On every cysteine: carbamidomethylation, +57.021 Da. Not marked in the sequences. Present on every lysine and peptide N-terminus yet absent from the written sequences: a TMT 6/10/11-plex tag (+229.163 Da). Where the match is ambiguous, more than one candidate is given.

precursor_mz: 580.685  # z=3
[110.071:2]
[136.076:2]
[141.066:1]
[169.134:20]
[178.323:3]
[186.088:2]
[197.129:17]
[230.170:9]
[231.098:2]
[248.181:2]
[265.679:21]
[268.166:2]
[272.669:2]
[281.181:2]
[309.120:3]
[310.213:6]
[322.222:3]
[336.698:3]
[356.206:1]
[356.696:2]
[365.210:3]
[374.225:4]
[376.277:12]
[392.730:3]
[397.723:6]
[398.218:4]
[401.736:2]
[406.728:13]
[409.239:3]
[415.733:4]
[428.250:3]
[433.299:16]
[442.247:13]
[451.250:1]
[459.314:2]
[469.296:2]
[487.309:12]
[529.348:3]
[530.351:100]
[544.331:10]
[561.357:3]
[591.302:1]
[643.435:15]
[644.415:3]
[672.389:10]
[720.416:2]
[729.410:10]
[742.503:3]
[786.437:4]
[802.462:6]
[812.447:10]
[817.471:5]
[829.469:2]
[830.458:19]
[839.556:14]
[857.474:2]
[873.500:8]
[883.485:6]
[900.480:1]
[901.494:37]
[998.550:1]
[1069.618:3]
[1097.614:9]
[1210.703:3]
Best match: GSLGQGTAPVLPGK
Match probability: 99%
Chemical formula: C72[13C]8H136N18[15N]2O22
Share of listed intensity explained: 79%
Cleavages seen: 12 of 13
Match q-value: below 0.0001
Protein's organism: Homo sapiens
Interpreted peaks:
376.277 y1 +K
433.299 y2 +G
530.351 y3 +P
265.679 y3^2
643.435 y4 +L
322.222 y4^2
742.503 y5 +V
839.556 y6 +P
374.225 b2 +GS
487.309 b3 +L
544.331 b4 +G
672.389 b5 +Q
729.410 b6 +G
830.458 b7 +T
901.494 b8 +A
998.550 b9 +P
1097.614 b10 +V
1210.703 b11 +L
469.296 b3-H2O
812.447 b7-H2O
883.485 b8-H2O
459.314 a3
802.462 a7
873.500 a8
1069.618 a10
169.134 int PV-CO
186.088 int GQ
197.129 int PV
268.166 int APV
310.213 int PVL
230.170 tag ion

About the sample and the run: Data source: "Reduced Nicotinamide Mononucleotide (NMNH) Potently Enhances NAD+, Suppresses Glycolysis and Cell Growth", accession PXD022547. Organism: Homo sapiens. The sample: material: cultured cells. Enzyme: trypsin. The instrument in this experiment was Orbitrap Fusion Lumos; ions were fragmented by HCD.